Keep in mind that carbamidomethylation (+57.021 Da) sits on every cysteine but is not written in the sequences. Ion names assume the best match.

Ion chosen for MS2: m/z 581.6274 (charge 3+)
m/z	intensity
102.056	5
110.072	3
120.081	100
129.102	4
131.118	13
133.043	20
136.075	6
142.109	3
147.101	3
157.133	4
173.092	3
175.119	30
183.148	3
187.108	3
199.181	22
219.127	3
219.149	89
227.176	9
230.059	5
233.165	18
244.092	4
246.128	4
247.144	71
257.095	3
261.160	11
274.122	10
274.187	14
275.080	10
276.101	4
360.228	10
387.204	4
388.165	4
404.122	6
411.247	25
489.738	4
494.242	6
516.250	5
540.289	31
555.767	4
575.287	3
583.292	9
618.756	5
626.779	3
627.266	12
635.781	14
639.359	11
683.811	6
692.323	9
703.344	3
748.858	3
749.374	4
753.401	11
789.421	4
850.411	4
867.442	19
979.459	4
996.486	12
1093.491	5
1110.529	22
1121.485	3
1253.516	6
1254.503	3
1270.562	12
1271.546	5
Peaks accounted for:
175.119: y1 +R
274.187: y2 +V
411.247: y3 +H
540.289: y4 +E
639.359: y5 +V
753.401: y6 +N
867.442: y7 +N
996.486: y8 +E
1110.529: y9 +N
555.767: y9^2
1270.562: y10 +C
635.781: y10^2
692.323: y11^2 +L
247.144: b2 +VF
360.228: b3 +I
850.411: y7-NH3
979.459: y8-NH3
489.738: y8-H2O^2
626.779: y10-H2O^2
627.266: y10-NH3^2
683.811: y11-NH3^2
219.149: a2
199.181: internal IL-CO
227.176: internal IL
233.165: internal FI-CO
244.092: internal NE
246.128: internal LC-CO
261.160: internal FI
274.122: internal LC
275.080: internal CN
387.204: internal ILC
388.165: internal LCN
404.122: internal CNE
102.056: E immonium
110.072: H immonium
120.081: F immonium
133.043: C(cam) immonium
Candidate sequences: {"VFILCNENNVEHVR": "very strong"}
Modified residues: only the fixed ones | Chemical formula: C75H119N23O23S | Precursor error: +1.9 ppm | Intensity explained: 84% | Bond coverage: 12 of 13 | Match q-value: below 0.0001 | Order not shown by the fragments: V1-F2

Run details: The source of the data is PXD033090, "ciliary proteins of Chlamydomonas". The sample analysed here came from Chlamydomonas reinhardtii. The protein sample was treated with trypsin for digestion. The instrument in this experiment was Q Exactive HF; ions were fragmented by HCD.